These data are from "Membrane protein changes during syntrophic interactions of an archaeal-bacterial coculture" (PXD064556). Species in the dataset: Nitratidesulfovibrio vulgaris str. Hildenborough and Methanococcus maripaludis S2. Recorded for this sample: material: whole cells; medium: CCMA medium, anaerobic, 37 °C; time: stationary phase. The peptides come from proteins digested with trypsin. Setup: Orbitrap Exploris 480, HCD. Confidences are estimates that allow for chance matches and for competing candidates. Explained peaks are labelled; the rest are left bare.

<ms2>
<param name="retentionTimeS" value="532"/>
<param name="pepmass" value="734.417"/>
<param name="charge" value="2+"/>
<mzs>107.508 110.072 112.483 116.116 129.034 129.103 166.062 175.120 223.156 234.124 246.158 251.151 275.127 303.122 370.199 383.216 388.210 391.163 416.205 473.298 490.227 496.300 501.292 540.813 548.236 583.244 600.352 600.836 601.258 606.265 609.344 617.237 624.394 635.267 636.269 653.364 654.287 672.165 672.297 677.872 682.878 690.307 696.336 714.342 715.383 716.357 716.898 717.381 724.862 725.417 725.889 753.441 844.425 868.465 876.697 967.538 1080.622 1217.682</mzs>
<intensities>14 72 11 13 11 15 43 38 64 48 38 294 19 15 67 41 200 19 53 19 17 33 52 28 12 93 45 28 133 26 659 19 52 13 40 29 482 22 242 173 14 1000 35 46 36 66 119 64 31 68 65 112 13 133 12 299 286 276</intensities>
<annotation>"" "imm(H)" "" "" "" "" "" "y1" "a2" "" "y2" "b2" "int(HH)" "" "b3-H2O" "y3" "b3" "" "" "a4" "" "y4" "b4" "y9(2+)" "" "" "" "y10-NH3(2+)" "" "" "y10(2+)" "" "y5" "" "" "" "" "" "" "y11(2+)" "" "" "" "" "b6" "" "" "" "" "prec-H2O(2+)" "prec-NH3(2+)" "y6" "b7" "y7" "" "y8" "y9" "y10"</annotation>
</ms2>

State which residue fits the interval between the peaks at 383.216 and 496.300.
A gap of 113.084 fits leucine or isoleucine (L/I), residue mass 113.084.

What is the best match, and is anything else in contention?
LHHLVDEKIHAR - 0.99

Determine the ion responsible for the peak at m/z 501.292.
That's b4 at m/z 501.292, in other words the first 4 residues (LHHL), charge 1+.

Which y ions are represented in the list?
y1, y2, y3, y4, y5, y6, y7, y8, y9, y10 and y11.

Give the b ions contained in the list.
b2, b3, b4, b6 and b7.